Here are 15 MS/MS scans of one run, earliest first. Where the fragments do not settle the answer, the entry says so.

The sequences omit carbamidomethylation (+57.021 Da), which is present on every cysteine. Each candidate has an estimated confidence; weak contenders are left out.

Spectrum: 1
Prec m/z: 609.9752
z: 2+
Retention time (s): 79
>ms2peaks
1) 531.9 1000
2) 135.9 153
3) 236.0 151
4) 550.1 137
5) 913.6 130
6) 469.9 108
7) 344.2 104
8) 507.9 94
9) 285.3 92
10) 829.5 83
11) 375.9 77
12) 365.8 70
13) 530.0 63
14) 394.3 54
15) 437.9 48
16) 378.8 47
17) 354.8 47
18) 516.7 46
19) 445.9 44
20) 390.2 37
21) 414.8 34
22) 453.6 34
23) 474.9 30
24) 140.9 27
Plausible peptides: not identified

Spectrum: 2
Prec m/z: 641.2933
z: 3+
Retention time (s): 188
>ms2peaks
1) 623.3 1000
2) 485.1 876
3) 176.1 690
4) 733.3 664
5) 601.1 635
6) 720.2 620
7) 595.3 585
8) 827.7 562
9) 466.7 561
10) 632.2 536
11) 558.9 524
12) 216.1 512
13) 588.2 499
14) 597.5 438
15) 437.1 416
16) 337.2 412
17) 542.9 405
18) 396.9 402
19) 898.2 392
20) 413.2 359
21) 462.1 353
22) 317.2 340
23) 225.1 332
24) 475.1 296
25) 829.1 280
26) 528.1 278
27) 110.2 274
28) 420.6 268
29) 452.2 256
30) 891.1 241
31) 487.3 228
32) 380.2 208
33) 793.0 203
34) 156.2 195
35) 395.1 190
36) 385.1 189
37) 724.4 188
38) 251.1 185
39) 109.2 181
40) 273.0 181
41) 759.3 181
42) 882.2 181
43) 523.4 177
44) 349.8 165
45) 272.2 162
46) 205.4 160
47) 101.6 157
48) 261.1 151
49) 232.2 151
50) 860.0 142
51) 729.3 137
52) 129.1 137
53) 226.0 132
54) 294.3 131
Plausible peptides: not identified

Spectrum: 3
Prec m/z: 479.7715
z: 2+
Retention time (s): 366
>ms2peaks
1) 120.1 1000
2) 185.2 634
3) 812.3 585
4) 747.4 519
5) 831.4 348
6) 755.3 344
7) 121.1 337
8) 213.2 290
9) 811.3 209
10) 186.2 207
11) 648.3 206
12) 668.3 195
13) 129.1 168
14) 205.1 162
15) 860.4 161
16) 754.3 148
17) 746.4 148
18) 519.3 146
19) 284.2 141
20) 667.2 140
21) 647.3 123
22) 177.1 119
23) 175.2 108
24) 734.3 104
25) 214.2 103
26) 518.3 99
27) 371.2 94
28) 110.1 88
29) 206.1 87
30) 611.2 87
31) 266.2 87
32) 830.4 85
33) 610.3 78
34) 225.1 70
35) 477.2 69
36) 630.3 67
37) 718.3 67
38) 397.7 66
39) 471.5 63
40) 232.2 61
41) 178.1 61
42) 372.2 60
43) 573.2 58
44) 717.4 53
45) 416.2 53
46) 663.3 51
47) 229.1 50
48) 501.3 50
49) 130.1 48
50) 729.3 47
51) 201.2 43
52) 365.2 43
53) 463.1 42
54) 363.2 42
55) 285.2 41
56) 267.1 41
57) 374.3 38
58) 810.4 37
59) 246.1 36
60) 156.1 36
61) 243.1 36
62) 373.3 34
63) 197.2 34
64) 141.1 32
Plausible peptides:
1) VLVEFSHK - 95%
Precursor mass error: +0.1 ppm; Matched intensity: 34%; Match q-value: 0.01
Labelled peaks: 371.2 (y(3)), 518.3 (y(4)), 647.3 (y(5)), 746.4 (y(6)), 213.2 (b(2)), 129.1 (y(1)-18), 266.2 (y(2)-18), 501.3 (y(4)-17), 630.3 (y(5)-17), 729.3 (y(6)-17), 185.2 (a(2)), 284.2 (y(2) or a(3)), 110.1 (immonium H), 120.1 (immonium F)

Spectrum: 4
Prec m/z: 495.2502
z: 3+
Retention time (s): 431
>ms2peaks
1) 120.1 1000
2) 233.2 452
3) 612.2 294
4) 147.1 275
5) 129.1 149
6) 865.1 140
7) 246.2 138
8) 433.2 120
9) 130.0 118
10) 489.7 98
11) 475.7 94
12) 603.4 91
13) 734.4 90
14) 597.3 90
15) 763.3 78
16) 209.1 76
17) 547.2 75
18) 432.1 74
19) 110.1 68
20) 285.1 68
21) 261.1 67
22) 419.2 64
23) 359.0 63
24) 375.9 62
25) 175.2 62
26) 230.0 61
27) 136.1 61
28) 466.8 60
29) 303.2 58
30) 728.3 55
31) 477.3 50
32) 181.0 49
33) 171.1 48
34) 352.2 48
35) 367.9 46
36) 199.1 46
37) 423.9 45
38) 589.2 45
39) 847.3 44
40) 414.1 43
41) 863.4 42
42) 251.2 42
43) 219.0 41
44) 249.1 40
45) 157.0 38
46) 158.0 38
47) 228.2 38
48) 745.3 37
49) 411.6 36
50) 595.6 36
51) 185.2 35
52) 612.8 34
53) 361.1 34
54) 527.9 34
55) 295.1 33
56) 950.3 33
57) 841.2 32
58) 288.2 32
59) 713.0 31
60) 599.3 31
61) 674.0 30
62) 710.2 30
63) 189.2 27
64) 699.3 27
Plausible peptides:
1) FLGGDMEHTHLVK - 95%
Precursor mass error: -0.1 ppm; Matched intensity: 50%; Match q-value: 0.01
Labelled peaks: 147.1 (y(1)), 246.2 (y(2)), 597.3 (y(5)), 734.4 (y(6)), 367.9 (y(6)^2+), 863.4 (y(7)), 612.2 (y(11)^2+), 261.1 (b(2)), 129.1 (y(1)-18), 228.2 (y(2)-18), 233.2 (a(2)), 110.1 (immonium H), 120.1 (immonium F)

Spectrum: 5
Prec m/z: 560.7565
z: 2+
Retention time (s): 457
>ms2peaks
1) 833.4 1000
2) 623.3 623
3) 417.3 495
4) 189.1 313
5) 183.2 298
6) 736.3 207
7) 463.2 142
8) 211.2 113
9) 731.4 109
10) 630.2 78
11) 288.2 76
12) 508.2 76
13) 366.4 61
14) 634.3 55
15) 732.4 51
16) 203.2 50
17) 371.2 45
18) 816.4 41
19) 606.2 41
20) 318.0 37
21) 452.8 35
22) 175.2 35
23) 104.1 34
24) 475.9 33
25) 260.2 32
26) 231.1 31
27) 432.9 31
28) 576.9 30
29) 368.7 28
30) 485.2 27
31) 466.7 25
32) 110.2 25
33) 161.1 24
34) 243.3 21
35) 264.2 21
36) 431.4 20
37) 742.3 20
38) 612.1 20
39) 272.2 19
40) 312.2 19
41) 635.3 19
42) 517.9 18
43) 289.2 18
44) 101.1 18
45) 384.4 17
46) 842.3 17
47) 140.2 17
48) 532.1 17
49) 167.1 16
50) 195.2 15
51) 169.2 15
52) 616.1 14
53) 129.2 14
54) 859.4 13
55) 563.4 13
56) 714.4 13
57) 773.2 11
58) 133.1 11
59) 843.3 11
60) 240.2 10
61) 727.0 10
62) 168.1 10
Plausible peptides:
1) MGVPICGACR - 95%
Precursor mass error: -0.3 ppm; Matched intensity: 65%; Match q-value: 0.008
Labelled peaks: 175.2 (y(1)), 463.2 (y(4)), 623.3 (y(5)), 736.3 (y(6)), 368.7 (y(6)^2+), 833.4 (y(7)), 417.3 (y(7)^2+), 466.7 (y(8)^2+), 189.1 (b(2)), 288.2 (b(3)), 606.2 (y(5)-17), 816.4 (y(7)-17), 161.1 (a(2)), 260.2 (a(3))

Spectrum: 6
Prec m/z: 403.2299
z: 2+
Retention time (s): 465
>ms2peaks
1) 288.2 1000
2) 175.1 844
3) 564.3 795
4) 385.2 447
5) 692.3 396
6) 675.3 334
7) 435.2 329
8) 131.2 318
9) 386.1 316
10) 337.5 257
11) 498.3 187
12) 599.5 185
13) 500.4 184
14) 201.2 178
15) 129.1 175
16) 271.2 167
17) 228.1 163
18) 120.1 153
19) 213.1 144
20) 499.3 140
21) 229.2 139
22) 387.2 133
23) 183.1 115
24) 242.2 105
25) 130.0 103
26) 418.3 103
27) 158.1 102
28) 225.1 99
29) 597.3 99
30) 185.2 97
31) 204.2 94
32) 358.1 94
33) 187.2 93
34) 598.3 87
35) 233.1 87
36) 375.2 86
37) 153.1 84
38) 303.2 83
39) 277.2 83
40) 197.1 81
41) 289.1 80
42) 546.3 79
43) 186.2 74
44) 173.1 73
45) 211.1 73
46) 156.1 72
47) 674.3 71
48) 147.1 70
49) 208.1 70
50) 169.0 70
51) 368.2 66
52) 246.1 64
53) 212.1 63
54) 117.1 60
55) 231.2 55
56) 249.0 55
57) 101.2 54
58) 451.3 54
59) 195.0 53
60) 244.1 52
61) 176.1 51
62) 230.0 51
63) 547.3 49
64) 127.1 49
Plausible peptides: unknown

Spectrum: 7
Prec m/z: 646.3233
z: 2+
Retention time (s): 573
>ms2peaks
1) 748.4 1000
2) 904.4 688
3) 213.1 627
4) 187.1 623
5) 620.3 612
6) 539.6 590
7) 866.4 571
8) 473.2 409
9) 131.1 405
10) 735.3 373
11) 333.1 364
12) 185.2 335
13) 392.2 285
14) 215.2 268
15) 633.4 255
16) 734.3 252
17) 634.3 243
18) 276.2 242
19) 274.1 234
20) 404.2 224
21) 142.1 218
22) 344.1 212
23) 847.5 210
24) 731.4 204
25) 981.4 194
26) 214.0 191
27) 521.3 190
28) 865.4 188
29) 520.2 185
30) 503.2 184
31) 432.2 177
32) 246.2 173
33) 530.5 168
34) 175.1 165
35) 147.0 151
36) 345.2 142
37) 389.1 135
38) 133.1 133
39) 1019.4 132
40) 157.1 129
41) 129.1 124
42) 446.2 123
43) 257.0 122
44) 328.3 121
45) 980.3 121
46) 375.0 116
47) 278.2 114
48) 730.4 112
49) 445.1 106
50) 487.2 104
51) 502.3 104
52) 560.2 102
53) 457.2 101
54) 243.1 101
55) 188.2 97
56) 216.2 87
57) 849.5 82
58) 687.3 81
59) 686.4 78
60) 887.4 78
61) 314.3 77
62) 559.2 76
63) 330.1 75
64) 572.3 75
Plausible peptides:
1) ITPDMTLQNMK - 99%
Precursor mass error: +0.7 ppm; Matched intensity: 24%; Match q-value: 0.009
Labelled peaks: 147.0 (y(1)), 278.2 (y(2)), 392.2 (y(3)), 520.2 (y(4)), 633.4 (y(5)), 734.3 (y(6)), 865.4 (y(7)), 980.3 (y(8)), 539.6 (y(9)^2+), 215.2 (b(2)), 129.1 (y(1)-18), 502.3 (y(4)-18), 503.2 (y(4)-17), 187.1 (a(2))

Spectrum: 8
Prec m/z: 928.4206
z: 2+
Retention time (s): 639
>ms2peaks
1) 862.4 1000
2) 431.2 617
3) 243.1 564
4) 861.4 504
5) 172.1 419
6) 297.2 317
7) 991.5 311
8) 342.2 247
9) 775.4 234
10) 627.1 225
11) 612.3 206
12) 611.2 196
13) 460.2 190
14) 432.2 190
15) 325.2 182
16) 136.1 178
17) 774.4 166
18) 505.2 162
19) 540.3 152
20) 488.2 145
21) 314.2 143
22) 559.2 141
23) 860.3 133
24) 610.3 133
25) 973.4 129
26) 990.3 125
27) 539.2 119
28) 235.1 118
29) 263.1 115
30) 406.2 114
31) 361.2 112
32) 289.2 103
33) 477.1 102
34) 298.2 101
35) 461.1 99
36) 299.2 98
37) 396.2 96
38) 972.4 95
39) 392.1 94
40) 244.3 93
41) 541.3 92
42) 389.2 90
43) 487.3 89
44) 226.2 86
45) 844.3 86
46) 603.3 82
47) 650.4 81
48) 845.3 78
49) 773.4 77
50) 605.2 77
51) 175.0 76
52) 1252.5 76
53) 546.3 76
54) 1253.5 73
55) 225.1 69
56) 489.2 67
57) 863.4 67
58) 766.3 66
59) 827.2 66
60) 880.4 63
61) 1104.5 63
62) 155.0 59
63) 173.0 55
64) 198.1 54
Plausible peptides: no peptide assigned

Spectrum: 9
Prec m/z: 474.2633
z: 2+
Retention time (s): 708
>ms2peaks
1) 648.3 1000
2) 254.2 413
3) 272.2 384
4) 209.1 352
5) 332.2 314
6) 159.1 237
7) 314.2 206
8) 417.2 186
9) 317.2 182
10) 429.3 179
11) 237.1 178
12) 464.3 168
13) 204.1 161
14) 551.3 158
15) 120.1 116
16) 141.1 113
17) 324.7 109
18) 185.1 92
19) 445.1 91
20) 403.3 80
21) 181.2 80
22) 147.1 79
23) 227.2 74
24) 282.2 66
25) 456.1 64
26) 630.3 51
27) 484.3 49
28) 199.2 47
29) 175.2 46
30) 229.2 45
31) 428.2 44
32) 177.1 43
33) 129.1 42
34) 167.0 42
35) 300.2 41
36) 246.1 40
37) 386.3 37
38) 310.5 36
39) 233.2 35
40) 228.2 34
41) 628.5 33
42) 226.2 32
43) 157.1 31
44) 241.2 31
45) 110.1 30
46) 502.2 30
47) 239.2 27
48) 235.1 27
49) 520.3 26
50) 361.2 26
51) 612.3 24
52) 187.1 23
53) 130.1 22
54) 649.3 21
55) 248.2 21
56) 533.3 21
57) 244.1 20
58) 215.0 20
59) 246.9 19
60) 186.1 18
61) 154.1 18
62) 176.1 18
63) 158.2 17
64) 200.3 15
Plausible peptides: no peptide assigned

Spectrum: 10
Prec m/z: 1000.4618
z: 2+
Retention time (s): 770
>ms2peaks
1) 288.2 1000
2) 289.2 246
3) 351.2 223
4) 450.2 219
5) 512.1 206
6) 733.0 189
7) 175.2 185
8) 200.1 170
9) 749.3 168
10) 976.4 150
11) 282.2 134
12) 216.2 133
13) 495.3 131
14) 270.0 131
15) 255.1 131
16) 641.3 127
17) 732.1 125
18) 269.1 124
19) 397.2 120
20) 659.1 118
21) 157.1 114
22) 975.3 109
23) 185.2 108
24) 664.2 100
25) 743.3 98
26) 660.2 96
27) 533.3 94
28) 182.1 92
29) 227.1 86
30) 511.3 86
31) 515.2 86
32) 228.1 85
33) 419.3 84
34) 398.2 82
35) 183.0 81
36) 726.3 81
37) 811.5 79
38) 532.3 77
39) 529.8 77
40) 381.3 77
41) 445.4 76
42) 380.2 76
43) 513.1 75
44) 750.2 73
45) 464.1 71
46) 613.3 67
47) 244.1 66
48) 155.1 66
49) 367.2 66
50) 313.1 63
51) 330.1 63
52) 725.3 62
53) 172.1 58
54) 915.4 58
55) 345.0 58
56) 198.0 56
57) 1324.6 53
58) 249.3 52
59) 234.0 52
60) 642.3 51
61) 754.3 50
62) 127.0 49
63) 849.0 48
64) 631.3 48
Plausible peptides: unknown

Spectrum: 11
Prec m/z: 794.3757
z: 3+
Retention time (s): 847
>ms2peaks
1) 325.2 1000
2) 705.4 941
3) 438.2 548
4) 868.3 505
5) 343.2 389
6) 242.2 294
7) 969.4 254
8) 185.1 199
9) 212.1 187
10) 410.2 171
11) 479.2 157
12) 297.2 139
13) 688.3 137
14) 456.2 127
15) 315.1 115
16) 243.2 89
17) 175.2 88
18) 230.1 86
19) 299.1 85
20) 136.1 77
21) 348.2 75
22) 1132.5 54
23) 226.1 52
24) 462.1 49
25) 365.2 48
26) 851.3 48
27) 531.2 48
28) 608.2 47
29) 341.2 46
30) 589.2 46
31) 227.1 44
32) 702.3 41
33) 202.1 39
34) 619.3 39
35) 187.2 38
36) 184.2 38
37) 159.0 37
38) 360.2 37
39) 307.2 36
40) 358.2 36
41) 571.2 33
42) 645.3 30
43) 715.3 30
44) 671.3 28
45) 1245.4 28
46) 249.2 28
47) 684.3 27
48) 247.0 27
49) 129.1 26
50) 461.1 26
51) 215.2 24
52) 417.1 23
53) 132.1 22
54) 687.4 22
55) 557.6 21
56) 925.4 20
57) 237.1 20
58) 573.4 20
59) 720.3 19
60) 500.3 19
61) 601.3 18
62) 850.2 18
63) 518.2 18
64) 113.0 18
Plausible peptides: not identified

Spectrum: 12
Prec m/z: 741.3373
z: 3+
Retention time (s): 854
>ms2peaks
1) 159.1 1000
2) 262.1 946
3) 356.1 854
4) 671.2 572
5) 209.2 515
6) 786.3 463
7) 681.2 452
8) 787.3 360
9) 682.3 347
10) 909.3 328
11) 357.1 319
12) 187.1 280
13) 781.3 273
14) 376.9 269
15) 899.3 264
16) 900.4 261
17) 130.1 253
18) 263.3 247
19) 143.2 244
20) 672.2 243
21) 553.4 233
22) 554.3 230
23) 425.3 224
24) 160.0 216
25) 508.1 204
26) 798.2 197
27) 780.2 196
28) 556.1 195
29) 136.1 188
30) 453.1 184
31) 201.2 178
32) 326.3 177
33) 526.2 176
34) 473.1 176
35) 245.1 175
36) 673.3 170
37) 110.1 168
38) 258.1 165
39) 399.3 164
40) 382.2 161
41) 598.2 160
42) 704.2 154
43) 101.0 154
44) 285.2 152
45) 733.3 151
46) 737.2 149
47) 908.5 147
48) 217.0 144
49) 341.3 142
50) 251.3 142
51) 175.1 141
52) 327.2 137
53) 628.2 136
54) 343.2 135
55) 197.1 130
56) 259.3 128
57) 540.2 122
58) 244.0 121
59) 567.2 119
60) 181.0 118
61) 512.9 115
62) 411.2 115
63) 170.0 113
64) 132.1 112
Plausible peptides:
1) AHFPLDVQWNDLDYMDSR - 99%
Precursor mass error: +0.1 ppm; Matched intensity: 40%; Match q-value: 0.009
Labelled peaks: 175.1 (y(1)), 262.1 (y(2)), 508.1 (y(4)), 671.2 (y(5)), 786.3 (y(6)), 899.3 (y(7)), 356.1 (b(3)), 453.1 (b(4)), 681.2 (b(6)), 341.3 (b(6)^2+), 908.5 (b(8)), 245.1 (y(2)-17), 110.1 (immonium H), 136.1 (immonium Y), 159.1 (immonium W), 672.2 (y(5) isotope)

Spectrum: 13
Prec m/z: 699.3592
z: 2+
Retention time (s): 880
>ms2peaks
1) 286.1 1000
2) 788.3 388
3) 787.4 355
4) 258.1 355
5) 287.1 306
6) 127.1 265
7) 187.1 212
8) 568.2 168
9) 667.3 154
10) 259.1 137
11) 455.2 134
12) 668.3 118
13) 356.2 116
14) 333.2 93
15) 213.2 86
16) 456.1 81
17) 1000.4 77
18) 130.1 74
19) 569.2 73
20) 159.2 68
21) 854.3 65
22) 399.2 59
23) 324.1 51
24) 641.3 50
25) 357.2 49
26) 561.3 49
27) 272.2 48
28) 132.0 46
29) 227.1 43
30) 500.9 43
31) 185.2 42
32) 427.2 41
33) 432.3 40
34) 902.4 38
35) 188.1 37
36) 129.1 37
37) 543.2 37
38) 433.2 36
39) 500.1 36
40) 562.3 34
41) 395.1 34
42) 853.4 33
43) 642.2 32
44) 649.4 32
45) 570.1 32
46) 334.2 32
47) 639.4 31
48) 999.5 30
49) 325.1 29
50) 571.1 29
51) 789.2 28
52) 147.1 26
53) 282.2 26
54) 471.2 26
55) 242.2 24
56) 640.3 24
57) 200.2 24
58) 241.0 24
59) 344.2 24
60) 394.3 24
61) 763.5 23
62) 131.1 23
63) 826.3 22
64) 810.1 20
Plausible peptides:
1) VWIPDPEEVWK - 98%
Precursor mass error: +0.8 ppm; Matched intensity: 39%; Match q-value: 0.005
Labelled peaks: 147.1 (y(1)), 333.2 (y(2)), 432.3 (y(3)), 561.3 (y(4)), 787.4 (y(6)), 902.4 (y(7)), 999.5 (y(8)), 286.1 (b(2)), 399.2 (b(3)), 129.1 (y(1)-18), 130.1 (y(1)-17), 543.2 (y(4)-18), 258.1 (a(2)), 159.2 (immonium W)

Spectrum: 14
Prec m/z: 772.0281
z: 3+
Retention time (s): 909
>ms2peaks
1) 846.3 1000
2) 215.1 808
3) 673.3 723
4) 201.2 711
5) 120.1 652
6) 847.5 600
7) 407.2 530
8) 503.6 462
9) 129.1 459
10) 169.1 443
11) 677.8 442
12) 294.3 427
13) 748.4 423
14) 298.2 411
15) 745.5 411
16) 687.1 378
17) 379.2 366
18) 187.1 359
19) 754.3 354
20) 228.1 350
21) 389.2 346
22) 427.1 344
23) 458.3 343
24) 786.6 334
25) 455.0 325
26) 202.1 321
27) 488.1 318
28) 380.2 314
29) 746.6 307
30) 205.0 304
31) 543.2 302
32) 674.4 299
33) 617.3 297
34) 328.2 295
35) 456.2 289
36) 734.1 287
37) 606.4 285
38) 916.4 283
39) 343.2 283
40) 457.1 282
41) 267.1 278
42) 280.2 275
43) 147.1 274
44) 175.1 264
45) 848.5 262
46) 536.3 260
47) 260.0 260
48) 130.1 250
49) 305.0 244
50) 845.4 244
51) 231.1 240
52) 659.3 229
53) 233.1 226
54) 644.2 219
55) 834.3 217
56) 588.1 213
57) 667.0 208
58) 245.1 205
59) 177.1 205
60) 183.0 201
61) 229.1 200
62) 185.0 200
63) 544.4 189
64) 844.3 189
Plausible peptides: unidentified

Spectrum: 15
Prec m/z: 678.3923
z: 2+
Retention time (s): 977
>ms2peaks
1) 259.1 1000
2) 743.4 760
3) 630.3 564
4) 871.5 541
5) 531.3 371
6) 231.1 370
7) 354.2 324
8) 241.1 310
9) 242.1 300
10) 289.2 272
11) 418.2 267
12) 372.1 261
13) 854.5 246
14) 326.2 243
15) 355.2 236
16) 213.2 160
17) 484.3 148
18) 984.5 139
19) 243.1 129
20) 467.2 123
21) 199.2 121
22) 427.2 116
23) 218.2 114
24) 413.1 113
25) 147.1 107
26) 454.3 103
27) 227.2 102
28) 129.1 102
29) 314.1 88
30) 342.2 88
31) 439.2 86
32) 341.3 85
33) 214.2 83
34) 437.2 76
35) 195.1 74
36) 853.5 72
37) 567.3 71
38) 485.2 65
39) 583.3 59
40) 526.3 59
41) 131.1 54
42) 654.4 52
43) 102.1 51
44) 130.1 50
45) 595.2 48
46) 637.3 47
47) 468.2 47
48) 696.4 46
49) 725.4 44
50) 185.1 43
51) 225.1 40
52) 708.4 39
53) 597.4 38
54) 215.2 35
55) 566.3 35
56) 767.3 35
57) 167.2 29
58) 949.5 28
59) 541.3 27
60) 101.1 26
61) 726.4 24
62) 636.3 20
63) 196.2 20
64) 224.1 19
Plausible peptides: no peptide assigned

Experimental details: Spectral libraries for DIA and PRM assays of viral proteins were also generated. Proteolysis was carried out with trypsin. Instrument used: Orbitrap Fusion Lumos. Fragment m/z values are accurate only to about 0.5.